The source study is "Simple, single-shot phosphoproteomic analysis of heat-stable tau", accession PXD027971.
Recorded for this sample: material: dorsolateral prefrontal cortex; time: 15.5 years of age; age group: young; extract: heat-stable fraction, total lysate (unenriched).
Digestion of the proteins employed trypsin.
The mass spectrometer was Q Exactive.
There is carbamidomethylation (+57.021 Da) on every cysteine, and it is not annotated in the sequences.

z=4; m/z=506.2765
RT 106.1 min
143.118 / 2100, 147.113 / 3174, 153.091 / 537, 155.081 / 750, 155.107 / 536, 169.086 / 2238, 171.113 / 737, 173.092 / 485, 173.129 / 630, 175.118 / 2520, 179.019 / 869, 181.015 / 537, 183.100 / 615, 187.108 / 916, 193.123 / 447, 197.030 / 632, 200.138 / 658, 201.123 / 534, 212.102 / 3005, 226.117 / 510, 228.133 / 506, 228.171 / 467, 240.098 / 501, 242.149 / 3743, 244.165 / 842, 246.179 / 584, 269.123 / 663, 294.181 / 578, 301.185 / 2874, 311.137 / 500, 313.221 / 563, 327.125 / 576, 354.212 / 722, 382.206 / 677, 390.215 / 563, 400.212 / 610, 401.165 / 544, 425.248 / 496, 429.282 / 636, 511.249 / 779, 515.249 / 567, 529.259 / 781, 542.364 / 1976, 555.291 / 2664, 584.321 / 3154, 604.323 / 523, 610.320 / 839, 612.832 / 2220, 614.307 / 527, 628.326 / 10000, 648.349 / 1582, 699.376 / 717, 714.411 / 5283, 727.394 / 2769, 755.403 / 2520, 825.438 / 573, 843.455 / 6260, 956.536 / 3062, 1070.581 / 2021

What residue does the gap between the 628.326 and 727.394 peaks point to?
The two peaks differ by 99.068; this matches valine (V), residue mass 99.068.

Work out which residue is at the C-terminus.
K = lysine.

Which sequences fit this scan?
* VKGDLDVAGPNLEGDLKGPK: 99%

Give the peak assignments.
  143.12 internal-VA-CO
  147.11 y1
  155.08 internal-GP
  171.11 internal-VA
  200.14 internal-NL-CO
  212.10 internal-PN
  226.12 internal-AGP
  228.13 internal-NL
  228.17 b2
  244.17 y2
  269.12 internal-GPN
  301.19 y3
  382.21 b4-H2O
  400.21 b4
  401.17 internal-GDLD
  429.28 y4
  511.25 internal-PNLEG
  542.36 y5
  584.32 y11++
  604.32 y12-NH3++
  610.32 b6-H2O
  612.83 y12++
  628.33 b6
  648.35 y13++
  714.41 y7
  727.39 b7
  755.40 y15++
  825.44 y8-H2O
  843.46 y8
  956.54 y9
  1070.58 y10

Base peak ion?
The ion observed at m/z 628.326 is b6. It represents the first 6 residues (VKGDLD), charge 1+.

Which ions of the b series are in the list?
b2, b4, b6 and b7.

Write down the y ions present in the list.
y1, y2, y3, y4, y5, y7, y8, y9, y10, y11, y12, y13 and y15.

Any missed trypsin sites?
The peptide has 2, after K2 and K17.